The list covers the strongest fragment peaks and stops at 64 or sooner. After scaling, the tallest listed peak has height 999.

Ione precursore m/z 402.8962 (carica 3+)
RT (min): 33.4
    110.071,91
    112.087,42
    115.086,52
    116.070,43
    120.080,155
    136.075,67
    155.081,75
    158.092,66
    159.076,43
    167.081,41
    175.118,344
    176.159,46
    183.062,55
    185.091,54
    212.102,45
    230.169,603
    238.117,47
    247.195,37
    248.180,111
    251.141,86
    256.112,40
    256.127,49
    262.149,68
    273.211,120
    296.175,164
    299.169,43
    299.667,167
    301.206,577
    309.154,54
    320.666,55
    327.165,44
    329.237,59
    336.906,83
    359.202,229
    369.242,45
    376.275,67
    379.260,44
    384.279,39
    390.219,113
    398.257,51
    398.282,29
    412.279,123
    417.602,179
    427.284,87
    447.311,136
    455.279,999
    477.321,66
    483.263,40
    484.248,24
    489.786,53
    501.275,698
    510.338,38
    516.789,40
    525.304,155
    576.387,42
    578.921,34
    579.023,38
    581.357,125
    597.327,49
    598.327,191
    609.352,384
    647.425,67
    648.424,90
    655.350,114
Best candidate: [TMT6plex]-APGPGPPSAAR
Confidence in the match: 99%
Molecular formula: C50[13C]4H88N15[15N]O15
Explained intensity: 65%
Bond coverage: 7 of 10
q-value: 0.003
From protein: Phosphatidylinositol 3-kinase regulatory subunit beta (Pik3r2, O08908)
Residues: 712-722
Species: Mus musculus
Residues the ladder does not order: P7-A10
Labelled peaks: 112.087 (imm R-NH3), 155.081 (int PG), 158.092 (y1-NH3), 159.076 (int SA), 167.081 (int PS-H2O), 175.118 (y1), 185.091 (int PS), 212.102 (int GPG), 230.169 (whole tag), 238.117 (int PSA-H2O), 251.141 (y5++), 256.127 (int PSA), 273.211 (a1), 299.667 (y6++), 301.206 (b1), 309.154 (int PGPG), 327.165 (int PSAA), 398.257 (b2), 427.284 (a3), 455.279 (b3), 483.263 (y5-H2O), 484.248 (y5-NH3), 501.275 (y5), 581.357 (a5), 598.327 (y6), 609.352 (b5), 655.350 (y7)

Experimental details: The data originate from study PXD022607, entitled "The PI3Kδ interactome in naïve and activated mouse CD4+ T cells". The sample derives from Mus musculus. Conditions of this sample: material: CD4+ T cell blasts; extract: streptavidin affinity purification; mixed: p110δ-AviTag vs control pull-down, unstimulated vs TCR-stimulated. The peptides come from proteins digested with trypsin. Data were collected with HCD fragmentation on Q Exactive Plus.